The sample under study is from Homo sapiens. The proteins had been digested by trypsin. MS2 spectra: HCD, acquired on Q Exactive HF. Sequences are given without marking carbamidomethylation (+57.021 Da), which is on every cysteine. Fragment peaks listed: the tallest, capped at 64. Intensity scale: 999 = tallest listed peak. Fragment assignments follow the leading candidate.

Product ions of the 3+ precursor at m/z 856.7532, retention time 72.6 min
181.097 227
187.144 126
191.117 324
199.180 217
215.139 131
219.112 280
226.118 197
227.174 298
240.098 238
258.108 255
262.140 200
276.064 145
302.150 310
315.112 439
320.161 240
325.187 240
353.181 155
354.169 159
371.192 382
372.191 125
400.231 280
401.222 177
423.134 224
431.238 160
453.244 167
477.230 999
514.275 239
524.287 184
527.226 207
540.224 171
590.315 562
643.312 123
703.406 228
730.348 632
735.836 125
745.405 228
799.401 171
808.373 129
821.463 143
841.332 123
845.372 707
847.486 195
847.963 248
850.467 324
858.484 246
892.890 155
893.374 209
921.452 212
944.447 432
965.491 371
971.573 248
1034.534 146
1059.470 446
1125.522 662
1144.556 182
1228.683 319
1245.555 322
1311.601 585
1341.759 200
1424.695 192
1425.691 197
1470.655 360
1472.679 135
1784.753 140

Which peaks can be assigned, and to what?
| m/z | ion |
|---|---|
| 262.140 | y_2 +DK |
| 477.230 | y_4 +SQ |
| 590.315 | y_5 +I |
| 703.406 | y_6 +I |
| 850.467 | y_7 +F |
| 965.491 | y_8 +D |
| 1125.522 | y_9 +C |
| 1311.601 | y_10 +W |
| 1424.695 | y_11 +L |
| 219.112 | b_2 +AF |
| 320.161 | b_3 +T |
| 1144.556 | b_11 |
| 372.191 | y_3-18 |
| 302.150 | b_3-18 |
| 401.222 | b_4-18 |
| 799.401 | b_8-18 |
| 191.117 | a_2 |
| 325.187 | int. PVQ |
| 423.134 | int. CDF |
| 453.244 | int. PVQQ |
| 1425.691 | y_11 isotope |

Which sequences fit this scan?
AFTVDSPVQQALWCDFIISQDK (almost certain)

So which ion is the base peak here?
The peak at m/z 477.230 is y_4: the last 4 residues (SQDK), charge 1+.